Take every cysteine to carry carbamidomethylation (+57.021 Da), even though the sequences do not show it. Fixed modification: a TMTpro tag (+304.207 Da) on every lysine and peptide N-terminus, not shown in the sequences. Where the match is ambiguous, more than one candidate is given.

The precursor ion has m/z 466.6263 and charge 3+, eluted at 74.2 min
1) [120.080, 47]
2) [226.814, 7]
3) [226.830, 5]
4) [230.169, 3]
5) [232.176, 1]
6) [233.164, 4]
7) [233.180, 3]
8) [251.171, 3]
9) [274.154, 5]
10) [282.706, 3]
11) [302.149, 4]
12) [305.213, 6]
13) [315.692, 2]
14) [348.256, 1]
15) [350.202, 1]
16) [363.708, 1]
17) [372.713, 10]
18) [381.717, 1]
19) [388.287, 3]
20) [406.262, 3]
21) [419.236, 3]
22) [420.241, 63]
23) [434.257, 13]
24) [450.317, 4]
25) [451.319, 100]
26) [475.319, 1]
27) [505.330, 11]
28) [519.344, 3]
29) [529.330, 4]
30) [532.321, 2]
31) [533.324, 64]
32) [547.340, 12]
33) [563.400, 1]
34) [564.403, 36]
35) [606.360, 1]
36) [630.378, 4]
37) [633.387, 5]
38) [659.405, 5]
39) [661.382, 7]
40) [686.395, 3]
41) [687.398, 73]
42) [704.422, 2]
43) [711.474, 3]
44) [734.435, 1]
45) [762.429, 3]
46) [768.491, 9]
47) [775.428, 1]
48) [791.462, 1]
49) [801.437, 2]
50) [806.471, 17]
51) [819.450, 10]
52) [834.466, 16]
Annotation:
Imm-F	120.080
y2^2+	282.706
int. PGF	302.149
cleaved tag	305.213
b1	420.241
y1	451.319
a2	505.330
b2	533.324
y2	564.403
b3	630.378
a4	659.405
b4	687.398
y3	711.474
y4	768.491
a5	806.471
b5	834.466
Candidates, best first:
1. DIPGFIK (very strong, 99%)
Molecular formula: C54[13C]14H110N10[15N]4O16
Mass error: -0.3 ppm
Intensity explained: 77%
From protein: Long-chain-fatty-acid--CoA ligase (fadD, Q6MM42)
Species: Bdellovibrio bacteriovorus
Order taken from the database: none

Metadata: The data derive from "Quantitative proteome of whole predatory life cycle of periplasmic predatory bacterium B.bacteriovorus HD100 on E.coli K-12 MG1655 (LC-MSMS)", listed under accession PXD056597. The sample material stems from Bdellovibrio bacteriovorus HD100. The sample: strain: HD100 and K-12 MG1655; material: cell pellet; genotype: wild type; medium: Ca/HEPES buffer. The proteins had been digested by trypsin. Instrument used: Orbitrap Fusion Lumos.